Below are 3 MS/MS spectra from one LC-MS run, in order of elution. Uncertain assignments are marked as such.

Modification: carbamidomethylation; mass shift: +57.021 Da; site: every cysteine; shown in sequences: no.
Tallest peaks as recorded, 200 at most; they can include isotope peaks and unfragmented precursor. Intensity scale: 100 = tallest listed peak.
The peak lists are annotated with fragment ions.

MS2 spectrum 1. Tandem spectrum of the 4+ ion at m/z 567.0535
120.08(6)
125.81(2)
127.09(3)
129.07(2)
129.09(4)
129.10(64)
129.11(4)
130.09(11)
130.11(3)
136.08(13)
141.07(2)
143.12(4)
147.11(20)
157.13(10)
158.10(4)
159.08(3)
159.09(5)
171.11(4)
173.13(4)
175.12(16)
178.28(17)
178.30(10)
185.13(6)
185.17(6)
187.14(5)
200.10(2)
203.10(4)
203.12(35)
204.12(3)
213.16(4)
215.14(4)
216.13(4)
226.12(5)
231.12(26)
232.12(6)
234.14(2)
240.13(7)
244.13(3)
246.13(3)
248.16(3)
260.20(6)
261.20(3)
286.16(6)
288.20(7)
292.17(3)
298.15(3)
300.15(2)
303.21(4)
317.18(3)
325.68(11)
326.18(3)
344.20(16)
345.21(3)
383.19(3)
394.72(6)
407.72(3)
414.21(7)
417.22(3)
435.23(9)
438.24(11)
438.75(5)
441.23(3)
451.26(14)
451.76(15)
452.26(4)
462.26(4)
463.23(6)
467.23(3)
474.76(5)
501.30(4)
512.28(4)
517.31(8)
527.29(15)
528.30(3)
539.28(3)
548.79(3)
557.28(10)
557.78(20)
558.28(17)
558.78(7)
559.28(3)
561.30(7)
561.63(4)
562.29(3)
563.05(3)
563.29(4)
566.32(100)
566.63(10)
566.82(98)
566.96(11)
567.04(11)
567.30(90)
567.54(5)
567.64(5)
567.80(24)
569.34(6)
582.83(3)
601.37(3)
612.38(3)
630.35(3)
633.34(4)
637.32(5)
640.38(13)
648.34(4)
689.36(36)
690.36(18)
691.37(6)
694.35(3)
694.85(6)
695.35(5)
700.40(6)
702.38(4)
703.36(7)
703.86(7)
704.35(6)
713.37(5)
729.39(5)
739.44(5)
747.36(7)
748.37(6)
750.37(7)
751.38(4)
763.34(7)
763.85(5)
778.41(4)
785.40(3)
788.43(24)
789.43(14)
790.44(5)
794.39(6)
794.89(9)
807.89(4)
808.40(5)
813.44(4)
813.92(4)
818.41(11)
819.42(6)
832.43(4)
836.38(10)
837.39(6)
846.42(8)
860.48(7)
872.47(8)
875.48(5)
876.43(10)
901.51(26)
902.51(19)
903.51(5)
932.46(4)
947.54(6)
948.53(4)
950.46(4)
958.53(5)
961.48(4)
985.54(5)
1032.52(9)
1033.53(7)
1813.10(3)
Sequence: no reliable match
Precursor neutral mass: 2264.185 Da
Several fragments fit a peptide of similar m/z: MVLVGDVKDR (2+, m/z 566.31): y1 175.12, b2 231.12, b3 344.20, y4 517.31, y6 689.36, y7 788.43, y8 901.51

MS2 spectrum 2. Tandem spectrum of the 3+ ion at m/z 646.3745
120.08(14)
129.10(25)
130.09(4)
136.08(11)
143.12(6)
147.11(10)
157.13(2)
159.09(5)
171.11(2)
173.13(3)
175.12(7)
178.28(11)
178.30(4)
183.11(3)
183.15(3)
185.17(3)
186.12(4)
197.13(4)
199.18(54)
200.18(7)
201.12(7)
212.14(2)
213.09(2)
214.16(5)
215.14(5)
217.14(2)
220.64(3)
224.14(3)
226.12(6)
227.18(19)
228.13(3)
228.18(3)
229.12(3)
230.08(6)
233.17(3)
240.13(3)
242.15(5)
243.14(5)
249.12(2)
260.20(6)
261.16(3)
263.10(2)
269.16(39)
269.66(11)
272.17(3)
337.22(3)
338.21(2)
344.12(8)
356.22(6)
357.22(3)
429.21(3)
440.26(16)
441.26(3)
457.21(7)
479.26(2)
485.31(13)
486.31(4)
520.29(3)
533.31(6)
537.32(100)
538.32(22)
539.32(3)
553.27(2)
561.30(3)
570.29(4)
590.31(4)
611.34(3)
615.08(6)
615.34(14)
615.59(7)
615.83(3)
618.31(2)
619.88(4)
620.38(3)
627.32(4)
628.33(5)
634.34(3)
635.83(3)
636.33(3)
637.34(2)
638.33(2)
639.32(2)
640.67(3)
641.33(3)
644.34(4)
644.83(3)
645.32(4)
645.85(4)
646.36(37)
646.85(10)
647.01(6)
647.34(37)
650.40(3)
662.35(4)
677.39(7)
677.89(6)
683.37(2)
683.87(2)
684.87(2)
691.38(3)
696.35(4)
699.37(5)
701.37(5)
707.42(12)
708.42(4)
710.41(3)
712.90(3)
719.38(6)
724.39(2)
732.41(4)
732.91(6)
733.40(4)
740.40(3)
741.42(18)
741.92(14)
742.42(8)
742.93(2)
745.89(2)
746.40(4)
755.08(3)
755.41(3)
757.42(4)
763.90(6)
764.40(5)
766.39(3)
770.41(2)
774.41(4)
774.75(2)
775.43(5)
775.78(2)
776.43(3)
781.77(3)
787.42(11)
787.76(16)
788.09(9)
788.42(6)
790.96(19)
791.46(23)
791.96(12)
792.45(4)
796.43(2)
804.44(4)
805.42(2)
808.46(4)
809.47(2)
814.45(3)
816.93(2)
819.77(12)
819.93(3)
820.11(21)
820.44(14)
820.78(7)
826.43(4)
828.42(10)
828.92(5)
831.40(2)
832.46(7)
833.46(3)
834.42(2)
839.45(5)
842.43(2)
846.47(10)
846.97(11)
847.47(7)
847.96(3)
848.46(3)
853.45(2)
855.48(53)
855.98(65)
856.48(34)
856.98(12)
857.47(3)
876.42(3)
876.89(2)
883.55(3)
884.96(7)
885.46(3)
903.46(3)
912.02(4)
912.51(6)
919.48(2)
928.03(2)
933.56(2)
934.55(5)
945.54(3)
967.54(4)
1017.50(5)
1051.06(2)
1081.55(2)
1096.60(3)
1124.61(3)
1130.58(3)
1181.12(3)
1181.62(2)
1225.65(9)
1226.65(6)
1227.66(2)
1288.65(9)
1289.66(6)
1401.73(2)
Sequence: unidentified
Precursor neutral mass: 1936.102 Da
Several fragments fit a peptide of similar m/z: DNNLLGKFDLTGIPPAPR (3+, m/z 646.69): y1 175.12, b2 230.08, y2 272.17, b3 344.12, y4 440.26, b4 457.21, y5 537.32, b5 570.29, y6 650.40, y7 707.42, y8 808.46, b9 1017.50, b10 1130.58, b12 1288.65

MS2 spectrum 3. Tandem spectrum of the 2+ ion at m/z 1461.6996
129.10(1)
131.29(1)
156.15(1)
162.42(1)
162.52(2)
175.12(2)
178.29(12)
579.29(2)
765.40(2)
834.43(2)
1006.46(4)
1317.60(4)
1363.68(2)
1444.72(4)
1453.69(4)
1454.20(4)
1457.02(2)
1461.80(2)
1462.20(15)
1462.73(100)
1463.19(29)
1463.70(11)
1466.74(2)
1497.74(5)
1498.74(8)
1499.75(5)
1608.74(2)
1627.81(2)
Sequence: none found
Precursor neutral mass: 2921.385 Da

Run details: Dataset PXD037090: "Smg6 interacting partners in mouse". Biological source: Mus musculus. The proteins were cleaved with trypsin. Fragmentation by HCD; spectra measured on LTQ Orbitrap Elite.